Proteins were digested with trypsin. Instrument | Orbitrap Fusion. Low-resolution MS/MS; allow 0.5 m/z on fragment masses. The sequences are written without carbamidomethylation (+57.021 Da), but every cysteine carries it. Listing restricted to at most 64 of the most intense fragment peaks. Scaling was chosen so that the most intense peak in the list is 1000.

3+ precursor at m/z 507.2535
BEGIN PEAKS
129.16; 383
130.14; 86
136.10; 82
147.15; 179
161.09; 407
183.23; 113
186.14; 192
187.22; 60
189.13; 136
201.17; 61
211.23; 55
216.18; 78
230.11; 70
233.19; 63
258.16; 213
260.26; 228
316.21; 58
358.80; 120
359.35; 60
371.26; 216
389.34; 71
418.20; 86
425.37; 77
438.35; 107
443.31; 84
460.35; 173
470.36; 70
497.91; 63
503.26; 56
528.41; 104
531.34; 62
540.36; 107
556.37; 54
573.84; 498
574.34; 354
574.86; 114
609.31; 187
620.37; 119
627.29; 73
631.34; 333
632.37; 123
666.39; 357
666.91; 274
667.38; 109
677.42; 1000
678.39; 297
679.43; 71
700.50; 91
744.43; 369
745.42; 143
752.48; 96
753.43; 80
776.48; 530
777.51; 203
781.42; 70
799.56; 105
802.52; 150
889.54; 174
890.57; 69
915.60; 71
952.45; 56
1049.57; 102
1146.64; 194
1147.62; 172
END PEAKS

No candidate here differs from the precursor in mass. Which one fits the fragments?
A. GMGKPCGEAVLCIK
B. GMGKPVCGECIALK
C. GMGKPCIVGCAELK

C, GMGKPCIVGCAELK.

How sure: very high
Peak assignments:
y1-H2O 129.16
y1 147.15
a2 161.09
b2 189.13
y2 260.26
b6^2 316.21
y3-H2O 371.26
y3 389.34
y4-NH3 or a5 443.31
y4 460.35
y10^2 573.84
y5 620.37
b6 631.34
b6 iso1 632.37
y12^2 666.39
y6 677.42
y6 iso1 678.39
b7 744.43
b7 iso1 745.42
y7 776.48
y7 iso1 777.51
y8 889.54
y8 iso1 890.57
y9 1049.57
y10 1146.64
y10 iso1 1147.62